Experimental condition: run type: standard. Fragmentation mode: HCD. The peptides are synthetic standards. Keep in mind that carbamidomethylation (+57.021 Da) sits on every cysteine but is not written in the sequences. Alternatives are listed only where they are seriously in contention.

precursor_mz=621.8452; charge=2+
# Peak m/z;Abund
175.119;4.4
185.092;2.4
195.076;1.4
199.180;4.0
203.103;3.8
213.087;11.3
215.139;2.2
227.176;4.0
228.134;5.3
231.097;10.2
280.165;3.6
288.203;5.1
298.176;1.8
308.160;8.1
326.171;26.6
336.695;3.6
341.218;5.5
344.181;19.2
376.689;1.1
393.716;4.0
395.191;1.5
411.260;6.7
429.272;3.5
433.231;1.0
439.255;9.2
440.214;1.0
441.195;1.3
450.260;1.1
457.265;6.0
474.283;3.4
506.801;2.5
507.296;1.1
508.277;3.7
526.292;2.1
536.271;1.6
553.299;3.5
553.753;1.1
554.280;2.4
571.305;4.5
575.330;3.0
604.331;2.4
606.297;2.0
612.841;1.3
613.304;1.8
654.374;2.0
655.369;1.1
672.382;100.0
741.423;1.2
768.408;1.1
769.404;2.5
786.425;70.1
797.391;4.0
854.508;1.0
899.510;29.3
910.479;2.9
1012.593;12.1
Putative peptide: ETLLNPTWLR
Certainty: 99%
PTMs: none
Calculated monoisotopic mass: 1241.6768 Da
Mass error: -0.8 ppm
Cleavages seen: 8 of 9
Measured neutral mass: 1241.676 Da
Order not shown by the fragments: E1-T2
Interpreted peaks: y5 672.382 | y6 786.425 | y7 899.510 | b3-H2O 326.171 | b3 344.181 | y8 1012.593 | b2-H2O 213.087 | b2 231.097 | b4-H2O 439.255 | b4 457.265 | internal LLN 341.218 | internal LN 228.134 | y2 288.203 | b5 571.305 | y1 175.119 | internal LL-CO 199.180 | internal LL 227.176 | y6^2 393.716 | a2 203.103 | y5^2 336.695 | b5-H2O 553.299 | a4 429.272 | y3 474.283 | y4 575.330 | b7 769.404 | y8^2 506.801 | b5-NH3 554.280 | internal TL 215.139 | y5-H2O 654.374 | precursor-H2O^2 612.841 | y6-H2O 768.408 | y7^2 450.260